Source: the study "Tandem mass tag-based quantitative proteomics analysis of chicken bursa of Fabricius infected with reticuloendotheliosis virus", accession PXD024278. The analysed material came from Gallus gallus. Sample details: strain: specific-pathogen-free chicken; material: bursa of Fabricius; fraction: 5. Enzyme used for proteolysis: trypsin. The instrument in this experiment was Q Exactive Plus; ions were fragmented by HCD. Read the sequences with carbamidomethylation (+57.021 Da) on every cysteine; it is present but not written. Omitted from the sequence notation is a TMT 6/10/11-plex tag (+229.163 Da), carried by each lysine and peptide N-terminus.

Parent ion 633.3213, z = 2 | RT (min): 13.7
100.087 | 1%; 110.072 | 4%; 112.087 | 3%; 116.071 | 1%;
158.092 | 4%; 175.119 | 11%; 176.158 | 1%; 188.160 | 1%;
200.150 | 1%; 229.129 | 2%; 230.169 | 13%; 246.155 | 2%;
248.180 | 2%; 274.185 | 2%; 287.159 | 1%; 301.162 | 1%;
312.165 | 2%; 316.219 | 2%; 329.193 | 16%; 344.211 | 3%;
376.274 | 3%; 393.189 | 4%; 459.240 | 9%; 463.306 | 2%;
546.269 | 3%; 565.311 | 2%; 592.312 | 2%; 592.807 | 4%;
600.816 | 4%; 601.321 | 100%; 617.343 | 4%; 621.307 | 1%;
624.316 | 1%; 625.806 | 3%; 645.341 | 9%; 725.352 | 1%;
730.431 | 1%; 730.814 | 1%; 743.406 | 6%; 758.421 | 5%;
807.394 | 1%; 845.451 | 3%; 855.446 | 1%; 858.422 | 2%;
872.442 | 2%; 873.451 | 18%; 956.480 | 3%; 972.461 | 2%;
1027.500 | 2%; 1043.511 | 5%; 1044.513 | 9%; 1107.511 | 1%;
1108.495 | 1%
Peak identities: 175.119: y1; 246.155: y2; 393.189: y3; 621.307: y5; 807.394: y7; 344.211: b1; 459.240: b2; 546.269: b3; 645.341: b4; 758.421: b5; 873.451: b6; 158.092: y1-NH3; 229.129: y2-NH3; 329.193: y3-CH4SO; 743.406: y7-CH4SO; 855.446: b6-H2O; 956.480: b7-CH4SO; 316.219: a1; 617.343: a4; 730.431: a5; 845.451: a6; 601.321: p-CH4SO++; 624.316: p-H2O++; 112.087: R-NH3 immonium; 230.169: cleaved tag
Peptide call: NDSVLDM[Oxidation]AR
Reliability: 99%
Mods: oxidation on M7; Monoisotopic mass: 1264.6284 Da; Bond coverage: 8 of 8; Measured neutral mass: 1264.628 Da